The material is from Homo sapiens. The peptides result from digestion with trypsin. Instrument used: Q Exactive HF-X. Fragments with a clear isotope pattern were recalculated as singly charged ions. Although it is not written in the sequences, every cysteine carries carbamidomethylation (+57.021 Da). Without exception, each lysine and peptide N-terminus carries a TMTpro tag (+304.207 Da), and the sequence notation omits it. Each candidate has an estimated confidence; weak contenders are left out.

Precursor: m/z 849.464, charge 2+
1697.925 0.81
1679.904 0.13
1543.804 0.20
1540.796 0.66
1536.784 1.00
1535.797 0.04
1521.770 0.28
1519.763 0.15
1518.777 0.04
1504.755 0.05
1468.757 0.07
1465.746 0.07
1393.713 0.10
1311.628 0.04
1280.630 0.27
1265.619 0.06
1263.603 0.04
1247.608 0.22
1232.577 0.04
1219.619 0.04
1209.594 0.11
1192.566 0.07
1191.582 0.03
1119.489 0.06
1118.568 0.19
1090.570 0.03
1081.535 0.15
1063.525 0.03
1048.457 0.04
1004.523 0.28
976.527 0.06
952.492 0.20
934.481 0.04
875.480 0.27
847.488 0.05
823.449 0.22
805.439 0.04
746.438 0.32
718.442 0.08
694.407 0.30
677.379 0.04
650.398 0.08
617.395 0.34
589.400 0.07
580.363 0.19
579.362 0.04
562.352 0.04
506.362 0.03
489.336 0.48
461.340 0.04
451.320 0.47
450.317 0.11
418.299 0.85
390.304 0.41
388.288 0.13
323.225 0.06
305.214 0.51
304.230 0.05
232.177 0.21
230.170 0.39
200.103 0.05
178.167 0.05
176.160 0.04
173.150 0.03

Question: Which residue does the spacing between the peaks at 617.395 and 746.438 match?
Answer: A residue mass of 129.043, that of glutamate (E), matches the observed gap of 129.043.

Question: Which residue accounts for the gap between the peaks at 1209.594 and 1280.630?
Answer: Gap of 71.036 observed, consistent with residue mass 71.037 for alanine (A).

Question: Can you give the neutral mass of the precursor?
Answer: 1696.913 Da, obtained as 2 × (m/z − 1.00728).

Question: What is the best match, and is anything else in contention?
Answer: LAQEEENEK
Posterior probability: 0.99
Close rivals: -

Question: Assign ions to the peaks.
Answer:
m/z 200.103: int. AQ
m/z 305.214: whole tag
m/z 390.304: a1
m/z 418.299: b1
m/z 451.320: y1
m/z 461.340: a2
m/z 489.336: b2
m/z 562.352: y2-H2O
m/z 580.363: y2
m/z 589.400: a3
m/z 617.395: b3
m/z 677.379: y3-NH3
m/z 694.407: y3
m/z 718.442: a4
m/z 746.438: b4
m/z 805.439: y4-H2O
m/z 823.449: y4
m/z 847.488: a5
m/z 875.480: b5
m/z 934.481: y5-H2O
m/z 952.492: y5
m/z 976.527: a6
m/z 1004.523: b6
m/z 1063.525: y6-H2O
m/z 1081.535: y6
m/z 1090.570: a7
m/z 1118.568: b7
m/z 1191.582: y7-H2O
m/z 1192.566: y7-NH3
m/z 1209.594: y7
m/z 1219.619: a8
m/z 1247.608: b8
m/z 1263.603: y8-NH3
m/z 1280.630: y8
m/z 1697.925: prec

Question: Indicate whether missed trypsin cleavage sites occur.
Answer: No, none.

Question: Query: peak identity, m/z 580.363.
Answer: m/z 580.363 corresponds to y2, i.e. the last 2 residues (EK), charge 1+.